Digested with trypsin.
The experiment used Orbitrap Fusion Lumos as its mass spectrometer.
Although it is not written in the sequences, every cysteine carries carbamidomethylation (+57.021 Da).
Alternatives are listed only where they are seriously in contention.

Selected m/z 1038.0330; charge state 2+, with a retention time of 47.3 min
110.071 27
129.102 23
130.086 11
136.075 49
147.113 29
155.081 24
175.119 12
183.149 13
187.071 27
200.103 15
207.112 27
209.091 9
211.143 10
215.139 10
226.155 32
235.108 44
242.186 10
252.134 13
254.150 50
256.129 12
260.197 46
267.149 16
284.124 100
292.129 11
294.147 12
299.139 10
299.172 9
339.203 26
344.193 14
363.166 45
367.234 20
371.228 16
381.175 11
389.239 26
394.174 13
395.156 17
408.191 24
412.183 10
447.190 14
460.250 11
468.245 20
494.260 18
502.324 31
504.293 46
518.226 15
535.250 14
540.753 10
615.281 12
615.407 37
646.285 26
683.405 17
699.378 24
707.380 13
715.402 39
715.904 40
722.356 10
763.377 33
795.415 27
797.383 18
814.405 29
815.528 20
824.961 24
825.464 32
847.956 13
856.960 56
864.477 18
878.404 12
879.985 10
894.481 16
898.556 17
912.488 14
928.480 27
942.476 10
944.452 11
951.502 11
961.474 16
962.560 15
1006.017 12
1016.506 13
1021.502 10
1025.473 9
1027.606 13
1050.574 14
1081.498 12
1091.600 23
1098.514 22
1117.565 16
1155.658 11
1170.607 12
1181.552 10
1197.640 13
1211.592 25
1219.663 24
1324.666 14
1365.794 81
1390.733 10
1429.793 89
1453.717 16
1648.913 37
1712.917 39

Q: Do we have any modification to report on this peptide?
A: Yes, as follows: oxidation on M11.

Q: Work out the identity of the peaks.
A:
y1-H2O 129.102
y1-NH3 130.086
imm(Y) 136.075
y1 147.113
a2 207.112
b2 235.108
y2-H2O 242.186
y2 260.197
internal PGE 284.124
internal PLQ 339.203
b3 363.166
y3-H2O 371.228
internal PGEP 381.175
y3 389.239
internal QPGE 412.183
internal EPLQ 468.245
internal PGEPL 494.260
y4 502.324
internal LQEM[Oxidation] 518.226
internal PLQEM[Oxidation] 615.281
y5 615.407
b6 646.285
y12-CH4SO++ 683.405
y12++ 715.402
y12++ isotope 715.904
y7 815.528
y15-CH4SO++ 824.961
y15-CH4SO++ isotope 825.464
y15-H2O++ 847.956
y15++ 856.960
y8-CH4SO 898.556
y8 962.560
y9-CH4SO 1027.606
y9 1091.600
y10-CH4SO 1155.658
y10 1219.663
y12-CH4SO 1365.794
y12 1429.793
y15-CH4SO 1648.913
y15 1712.917

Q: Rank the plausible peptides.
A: YAQPGEPLQEM[Oxidation]TVILELK 90%

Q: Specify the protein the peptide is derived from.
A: GTPase Obg (obg, A0A2G9IDW6), residues 143 to 160 (shared; other genes: 1).

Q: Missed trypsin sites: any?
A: None.

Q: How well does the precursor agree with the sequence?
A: Compared with the calculated m/z (1038.0401), the error amounts to -6.8 ppm.

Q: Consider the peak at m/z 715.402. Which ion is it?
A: Peak m/z 715.402 -> y12++: the last 12 residues (PLQEMTVILELK), charge 2+.